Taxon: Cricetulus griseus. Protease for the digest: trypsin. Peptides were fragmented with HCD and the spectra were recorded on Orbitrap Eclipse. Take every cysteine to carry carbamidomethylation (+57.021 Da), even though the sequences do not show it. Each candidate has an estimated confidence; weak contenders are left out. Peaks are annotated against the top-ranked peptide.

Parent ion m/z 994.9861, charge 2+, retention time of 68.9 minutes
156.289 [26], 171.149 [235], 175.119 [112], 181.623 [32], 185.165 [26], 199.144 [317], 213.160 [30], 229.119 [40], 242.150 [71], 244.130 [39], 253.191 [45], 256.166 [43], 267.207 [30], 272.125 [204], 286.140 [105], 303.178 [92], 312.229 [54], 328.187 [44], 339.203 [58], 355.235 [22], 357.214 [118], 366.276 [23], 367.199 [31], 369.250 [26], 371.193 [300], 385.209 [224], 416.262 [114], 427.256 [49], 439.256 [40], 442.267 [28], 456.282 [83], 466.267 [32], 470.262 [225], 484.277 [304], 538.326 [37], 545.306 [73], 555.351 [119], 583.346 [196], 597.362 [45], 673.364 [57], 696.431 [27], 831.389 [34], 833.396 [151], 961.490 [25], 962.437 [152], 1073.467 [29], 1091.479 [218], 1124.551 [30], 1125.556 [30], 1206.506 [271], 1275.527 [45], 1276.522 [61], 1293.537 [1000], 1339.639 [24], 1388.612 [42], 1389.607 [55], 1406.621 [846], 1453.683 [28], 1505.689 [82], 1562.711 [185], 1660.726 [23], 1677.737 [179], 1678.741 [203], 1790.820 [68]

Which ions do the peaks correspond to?
171.149 a2, 175.119 y1, 185.165 internal VI-CO, 199.144 b2, 213.160 internal VI, 229.119 internal ID, 242.150 internal LQ, 272.125 internal DGV, 286.140 internal IDG, 303.178 y2, 312.229 b3, 328.187 internal VID, 357.214 internal GVIS, 371.193 internal QEL, 385.209 internal VIDG, 416.262 y3, 427.256 b4, 456.282 a5, 466.267 b5-H2O, 484.277 b5, 545.306 y4, 555.351 a6, 583.346 b6, 673.364 y5, 696.431 b7, 833.396 y6, 962.437 y7, 1073.467 y8-H2O, 1091.479 y8, 1206.506 y9, 1275.527 y10-H2O, 1276.522 y10-NH3, 1293.537 y10, 1388.612 y11-H2O, 1389.607 y11-NH3, 1406.621 y11, 1505.689 y12, 1562.711 y13, 1660.726 y14-NH3, 1677.737 y14, 1678.741 y14 13C, 1790.820 y15

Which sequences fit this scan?
VVIDGVISDEECQELQR 99%

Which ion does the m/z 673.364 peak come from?
m/z 673.364 corresponds to y5, i.e. the last 5 residues (QELQR), charge 1+.

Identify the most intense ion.
m/z 1293.537 is due to y10, that is, the last 10 residues (SDEECQELQR), charge 1+.